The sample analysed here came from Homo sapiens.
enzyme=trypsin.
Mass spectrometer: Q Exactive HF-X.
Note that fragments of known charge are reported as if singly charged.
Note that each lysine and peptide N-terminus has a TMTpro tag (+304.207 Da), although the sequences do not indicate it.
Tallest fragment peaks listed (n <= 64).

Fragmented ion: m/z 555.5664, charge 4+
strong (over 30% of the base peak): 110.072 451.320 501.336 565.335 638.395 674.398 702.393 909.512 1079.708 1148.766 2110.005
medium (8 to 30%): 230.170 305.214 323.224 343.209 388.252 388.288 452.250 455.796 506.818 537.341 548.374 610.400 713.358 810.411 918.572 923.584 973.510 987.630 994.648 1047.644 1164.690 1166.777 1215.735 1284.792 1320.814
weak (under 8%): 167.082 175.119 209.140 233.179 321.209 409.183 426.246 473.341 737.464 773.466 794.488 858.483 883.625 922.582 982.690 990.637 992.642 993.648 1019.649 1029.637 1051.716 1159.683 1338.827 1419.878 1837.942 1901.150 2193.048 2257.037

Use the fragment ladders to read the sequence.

Precursor m/z = 555.5664, charge = 4+, neutral mass = 2218.236 Da.

Starting from water plus a proton (19.018), the y series reads from the C-terminus:
y1 451.320: +432.302 = K(+304.21)
y2 883.625: +432.305 = K(+304.21)
y3 982.690: +99.065 = V
Delta mass, final y ion to intact peptide (MH+): 1236.55 = an unread stretch

Here is the b series, read from the N-terminus and starting from a proton (1.007):
b1 452.250: +451.243 = M(+15.99) with the terminal +304.21
b2 565.335: +113.085 = L/I
b3 702.393: +137.058 = H
b 858.483: +156.090 = possibly R, or G + V (order not shown)
b 973.510: +115.027 = D

Across the two ladders, b 973.510 to the complement of y 982.690: 264.05 = an unread stretch

What the steps support is M(ox)LH(156.090 Da)D(264.05 Da)VKK; they leave the rest open. Each L may be isoleucine.

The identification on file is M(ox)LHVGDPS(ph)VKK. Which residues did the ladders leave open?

The gap of 156.090 is VG, calculated 156.090.
The gap of 264.05 is PS(ph), calculated 264.051.
Calculated mass 2218.237 Da; observed 2218.236 Da.

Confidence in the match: 99%
Annotated peaks: 110.072 [Imm-H], 305.214 [whole tag], 409.183 [int HVGD], 451.320 [y1], 452.250 [b1], 501.336 [b2-CH4SO], 537.341 [a2], 565.335 [b2], 638.395 [b3-CH4SO], 674.398 [a3], 702.393 [b3], 737.464 [b4-CH4SO], 794.488 [b5-CH4SO], 858.483 [b5], 883.625 [y2], 909.512 [b6-CH4SO], 973.510 [b6], 982.690 [y3], 1051.716 [y4-H3PO4], 1148.766 [y5-H3PO4], 1320.814 [y7-H3PO4], 1419.878 [y8-H3PO4]